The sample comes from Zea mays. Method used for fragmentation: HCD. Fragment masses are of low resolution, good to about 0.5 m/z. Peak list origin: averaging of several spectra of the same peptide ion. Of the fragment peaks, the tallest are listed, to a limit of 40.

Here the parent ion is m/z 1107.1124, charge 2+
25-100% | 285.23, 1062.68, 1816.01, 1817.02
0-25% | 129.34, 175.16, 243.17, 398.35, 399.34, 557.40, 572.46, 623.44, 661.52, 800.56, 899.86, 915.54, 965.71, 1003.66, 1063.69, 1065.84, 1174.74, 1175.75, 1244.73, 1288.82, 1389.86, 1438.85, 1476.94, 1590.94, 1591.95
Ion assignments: 572.46 (y5); 800.56 (y7 +VE); 915.54 (y8 +D); 1062.68 (y9 +F); 1175.75 (y10 +I); 1288.82 (y11 +L); 1389.86 (y12 +T); 1476.94 (y13 +S); 1590.94 (y14 +N); 1816.01 (y16 +PQ); 285.23 (b3 +VGQ); 398.35 (b4 +I); 623.44 (b6 +PQ); 129.34 (a2 or y1-H2O); 1063.69 (y9 13C); 1591.95 (y14 13C); 1817.02 (y16 13C)
Putative peptide: VGQIPQNSTLIFDVELVNVK
Confidence in the match: 0.99
Mods: none; Matched intensity: 82%; Stretches of unproven order: V1-Q3, P5-Q6, V14-E15, L16-K20